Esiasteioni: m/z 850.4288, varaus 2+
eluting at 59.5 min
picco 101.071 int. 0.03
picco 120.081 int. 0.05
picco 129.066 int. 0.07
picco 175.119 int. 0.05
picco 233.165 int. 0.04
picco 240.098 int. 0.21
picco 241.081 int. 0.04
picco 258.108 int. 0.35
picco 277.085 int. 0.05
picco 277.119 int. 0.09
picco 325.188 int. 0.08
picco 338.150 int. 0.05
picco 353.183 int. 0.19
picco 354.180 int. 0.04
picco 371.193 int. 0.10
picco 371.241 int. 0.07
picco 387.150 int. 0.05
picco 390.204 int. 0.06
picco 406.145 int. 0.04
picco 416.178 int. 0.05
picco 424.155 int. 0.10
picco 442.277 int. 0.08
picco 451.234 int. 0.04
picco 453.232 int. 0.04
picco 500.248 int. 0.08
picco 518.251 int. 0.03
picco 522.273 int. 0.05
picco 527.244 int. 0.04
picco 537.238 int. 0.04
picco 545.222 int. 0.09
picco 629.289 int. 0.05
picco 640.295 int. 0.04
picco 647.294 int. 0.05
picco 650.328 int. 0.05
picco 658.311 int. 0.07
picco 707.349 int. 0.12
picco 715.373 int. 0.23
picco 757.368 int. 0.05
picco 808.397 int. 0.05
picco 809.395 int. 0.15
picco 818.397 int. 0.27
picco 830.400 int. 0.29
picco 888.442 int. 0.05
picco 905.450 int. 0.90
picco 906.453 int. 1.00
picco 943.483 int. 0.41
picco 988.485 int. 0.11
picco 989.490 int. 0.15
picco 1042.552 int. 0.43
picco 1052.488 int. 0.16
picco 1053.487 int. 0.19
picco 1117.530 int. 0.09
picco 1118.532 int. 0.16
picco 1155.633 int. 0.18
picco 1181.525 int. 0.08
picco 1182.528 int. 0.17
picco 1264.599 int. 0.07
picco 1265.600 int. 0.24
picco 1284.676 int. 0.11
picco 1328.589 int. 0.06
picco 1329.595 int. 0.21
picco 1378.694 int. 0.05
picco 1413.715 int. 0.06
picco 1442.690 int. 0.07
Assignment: ASQEEIVLDGSEAPVR
Certainty: 99%
Calculated monoisotopic mass: 1698.8424 Da
Error: +0.4 ppm
Backbone bonds with an ion: 10 of 15
Ion assignments:
picco 101.071 int. 0.03 (imm(Q))
picco 120.081 int. 0.05 (?)
picco 129.066 int. 0.07 (?)
picco 175.119 int. 0.05 (y1)
picco 233.165 int. 0.04 (?)
picco 240.098 int. 0.21 (?)
picco 241.081 int. 0.04 (?)
picco 258.108 int. 0.35 (?)
picco 277.085 int. 0.05 (?)
picco 277.119 int. 0.09 (?)
picco 325.188 int. 0.08 (?)
picco 338.150 int. 0.05 (?)
picco 353.183 int. 0.19 (?)
picco 354.180 int. 0.04 (?)
picco 371.193 int. 0.10 (?)
picco 371.241 int. 0.07 (y3)
picco 387.150 int. 0.05 (internal QEE)
picco 390.204 int. 0.06 (?)
picco 406.145 int. 0.04 (?)
picco 416.178 int. 0.05 (b4)
picco 424.155 int. 0.10 (?)
picco 442.277 int. 0.08 (y4)
picco 451.234 int. 0.04 (?)
picco 453.232 int. 0.04 (?)
picco 500.248 int. 0.08 (?)
picco 518.251 int. 0.03 (?)
picco 522.273 int. 0.05 (?)
picco 527.244 int. 0.04 (?)
picco 537.238 int. 0.04 (?)
picco 545.222 int. 0.09 (b5)
picco 629.289 int. 0.05 (?)
picco 640.295 int. 0.04 (b6-H2O)
picco 647.294 int. 0.05 (?)
picco 650.328 int. 0.05 (?)
picco 658.311 int. 0.07 (b6)
picco 707.349 int. 0.12 (?)
picco 715.373 int. 0.23 (y7)
picco 757.368 int. 0.05 (b7)
picco 808.397 int. 0.05 (?)
picco 809.395 int. 0.15 (?)
picco 818.397 int. 0.27 (?)
picco 830.400 int. 0.29 (y8)
picco 888.442 int. 0.05 (?)
picco 905.450 int. 0.90 (?)
picco 906.453 int. 1.00 (?)
picco 943.483 int. 0.41 (y9)
picco 988.485 int. 0.11 (?)
picco 989.490 int. 0.15 (?)
picco 1042.552 int. 0.43 (y10)
picco 1052.488 int. 0.16 (?)
picco 1053.487 int. 0.19 (?)
picco 1117.530 int. 0.09 (?)
picco 1118.532 int. 0.16 (?)
picco 1155.633 int. 0.18 (y11)
picco 1181.525 int. 0.08 (?)
picco 1182.528 int. 0.17 (?)
picco 1264.599 int. 0.07 (?)
picco 1265.600 int. 0.24 (?)
picco 1284.676 int. 0.11 (y12)
picco 1328.589 int. 0.06 (?)
picco 1329.595 int. 0.21 (?)
picco 1378.694 int. 0.05 (?)
picco 1413.715 int. 0.06 (y13)
picco 1442.690 int. 0.07 (?)

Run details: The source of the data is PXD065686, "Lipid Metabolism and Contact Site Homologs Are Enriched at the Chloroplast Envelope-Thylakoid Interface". The sample originates from Lathyrus oleraceus. Sample details: material: chloroplast membrane fraction; extract: sucrose gradient membrane fraction, in-gel tryptic digest. The peptides come from proteins digested with trypsin. Instrument | Orbitrap Eclipse.